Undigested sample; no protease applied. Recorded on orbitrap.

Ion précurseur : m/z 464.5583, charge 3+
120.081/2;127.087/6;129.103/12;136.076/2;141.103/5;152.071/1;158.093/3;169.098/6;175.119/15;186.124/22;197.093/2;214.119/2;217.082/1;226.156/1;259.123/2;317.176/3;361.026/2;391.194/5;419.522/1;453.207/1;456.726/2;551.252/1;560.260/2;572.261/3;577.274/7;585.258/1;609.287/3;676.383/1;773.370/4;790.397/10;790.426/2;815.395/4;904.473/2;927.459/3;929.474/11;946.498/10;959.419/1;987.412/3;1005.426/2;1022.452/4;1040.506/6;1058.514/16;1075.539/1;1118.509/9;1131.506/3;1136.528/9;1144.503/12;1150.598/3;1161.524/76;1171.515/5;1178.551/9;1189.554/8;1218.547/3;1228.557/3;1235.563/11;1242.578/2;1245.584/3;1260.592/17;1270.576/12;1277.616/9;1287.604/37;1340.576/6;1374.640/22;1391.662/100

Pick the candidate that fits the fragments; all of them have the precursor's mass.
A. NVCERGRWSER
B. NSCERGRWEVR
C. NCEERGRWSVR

Choice A, NVCERGRWSER. Matched ions (b and y): 10 for A, 3 for B and 3 for C.

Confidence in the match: 0.99
Fragment assignments:
mz,ion
158.09,y1-NH3
175.12,y1
186.12,a2
197.09,b2-NH3
214.12,b2
217.08,int(SE)
391.19,y3
577.27,y4
773.37,y6-NH3
790.40,y6
815.40,b7
929.47,y7-NH3
946.50,y7
1058.51,y8-NH3
1075.54,y8
1161.52,y9-NH3
1178.55,y9
1260.59,y10-NH3
1277.62,y10
1391.66,precursor